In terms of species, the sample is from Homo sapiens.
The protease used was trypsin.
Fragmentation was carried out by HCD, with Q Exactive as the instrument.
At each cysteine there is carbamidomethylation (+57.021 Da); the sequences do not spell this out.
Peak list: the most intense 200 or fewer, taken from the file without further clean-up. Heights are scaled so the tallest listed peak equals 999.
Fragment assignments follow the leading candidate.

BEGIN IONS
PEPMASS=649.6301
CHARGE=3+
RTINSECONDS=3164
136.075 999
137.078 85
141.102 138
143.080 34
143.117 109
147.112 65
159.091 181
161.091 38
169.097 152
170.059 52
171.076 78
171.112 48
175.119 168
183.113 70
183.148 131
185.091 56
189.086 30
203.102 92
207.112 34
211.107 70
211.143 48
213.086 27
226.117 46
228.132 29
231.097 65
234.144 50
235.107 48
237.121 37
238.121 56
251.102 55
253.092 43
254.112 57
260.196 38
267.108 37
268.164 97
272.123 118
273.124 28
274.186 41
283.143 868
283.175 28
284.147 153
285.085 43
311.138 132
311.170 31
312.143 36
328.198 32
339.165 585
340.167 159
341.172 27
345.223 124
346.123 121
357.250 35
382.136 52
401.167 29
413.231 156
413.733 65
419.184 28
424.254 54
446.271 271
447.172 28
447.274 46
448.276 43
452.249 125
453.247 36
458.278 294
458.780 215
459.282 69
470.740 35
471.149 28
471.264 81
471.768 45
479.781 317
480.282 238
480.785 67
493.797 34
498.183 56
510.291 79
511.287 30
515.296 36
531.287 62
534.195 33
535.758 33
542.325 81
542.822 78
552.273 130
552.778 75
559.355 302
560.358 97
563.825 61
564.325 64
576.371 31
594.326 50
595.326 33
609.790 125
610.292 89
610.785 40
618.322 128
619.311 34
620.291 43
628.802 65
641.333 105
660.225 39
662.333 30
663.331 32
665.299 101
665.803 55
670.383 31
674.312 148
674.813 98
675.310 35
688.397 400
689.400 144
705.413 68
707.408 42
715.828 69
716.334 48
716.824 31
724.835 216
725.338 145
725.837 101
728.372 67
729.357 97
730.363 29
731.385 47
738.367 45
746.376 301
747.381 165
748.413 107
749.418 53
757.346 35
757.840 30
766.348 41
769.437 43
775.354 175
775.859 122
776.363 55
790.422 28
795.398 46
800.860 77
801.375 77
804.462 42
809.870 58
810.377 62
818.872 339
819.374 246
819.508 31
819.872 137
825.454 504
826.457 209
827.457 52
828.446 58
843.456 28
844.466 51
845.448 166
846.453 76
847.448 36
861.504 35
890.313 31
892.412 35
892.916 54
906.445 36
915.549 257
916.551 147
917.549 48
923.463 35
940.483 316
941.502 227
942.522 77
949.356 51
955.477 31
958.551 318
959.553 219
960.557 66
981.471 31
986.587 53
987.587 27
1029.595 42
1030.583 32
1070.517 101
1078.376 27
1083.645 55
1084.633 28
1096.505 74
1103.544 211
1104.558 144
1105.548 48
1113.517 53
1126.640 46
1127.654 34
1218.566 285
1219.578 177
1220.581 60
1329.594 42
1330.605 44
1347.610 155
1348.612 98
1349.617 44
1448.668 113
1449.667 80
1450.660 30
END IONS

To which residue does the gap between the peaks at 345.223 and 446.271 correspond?
Gap of 101.048 observed, consistent with residue mass 101.048 for threonine (T).

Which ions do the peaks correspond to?
* 136.075 = immonium Y
* 283.143 = a2
* 825.454 = y7
* 688.397 = y6
* 818.872 = y14(2+)
* 940.483 = y8
* 559.355 = y5
* 1218.566 = y10
* 446.271 = y4
* 819.374 = y14(2+) iso1
* 724.835 = y12(2+)
* 1103.544 = y9
* 826.457 = y7 iso1
* 1219.578 = y10 iso1
* 775.354 = y13(2+)
* 175.119 = y1
* 413.231 = y7(2+)
* 1347.610 = y11
* 284.147 = a2 iso1
* 674.312 = y11(2+)
* 725.338 = y12(2+) iso1
* 689.400 = y6 iso1
* 819.872 = y14(2+) iso2
* 311.138 = b2
* 552.273 = y9(2+)
* 609.790 = y10(2+)
* 345.223 = y3
* 775.859 = y13(2+) iso1
* 346.123 = TED internal
* 1448.668 = y12
* 143.117 = GL-28 internal
* 665.299 = y11-18(2+)
* 725.837 = y12(2+) iso2
* 674.813 = y11(2+) iso1
* 1348.612 = y11 iso1
* 560.358 = y5 iso1
* 203.102 = TT internal
* 610.292 = y10(2+) iso1
* 137.078 = immonium Y iso1
* 542.325 = y5-17
* 1449.667 = y12 iso1
* 171.076 = ST-18 internal
* 552.778 = y9(2+) iso1
* 715.828 = y12-18(2+)
* 231.097 = TE internal
* 413.733 = y7(2+) iso1
* 810.377 = y14-18(2+) iso1
* 1220.581 = y10 iso2
* 809.870 = y14-18(2+)
* 185.091 = TT-18 internal
* 776.363 = y13(2+) iso2
* 665.803 = y11-18(2+) iso1
* 892.916 = y15(2+) iso1
* 382.136 = DHE internal
* 827.457 = y7 iso2
* 235.107 = FS internal
* 171.112 = GL internal
* 716.334 = y12-18(2+) iso1
* 447.274 = y4 iso1
* 1330.605 = y11-18 iso1
* 1349.617 = y11 iso2
* 253.092 = DH internal
* 1329.594 = y11-18
* 766.348 = y13-18(2+)
* 161.091 = ST-28 internal
* 267.108 = HE internal
* 312.143 = b2 iso1
* 470.740 = y8(2+)
* 892.412 = y15(2+)
* 675.310 = y11(2+) iso2
* 923.463 = y8-17
* 207.112 = FS-28 internal
* 328.198 = y3-17
* 670.383 = y6-18
* 189.086 = ST internal
* 1450.660 = y12 iso2
* 447.172 = TTED internal
* 213.086 = TE-18 internal

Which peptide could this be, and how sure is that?
YFSTTEDYDHEITGLR
Conf.: confident, 99%
Alternative assignments: nothing close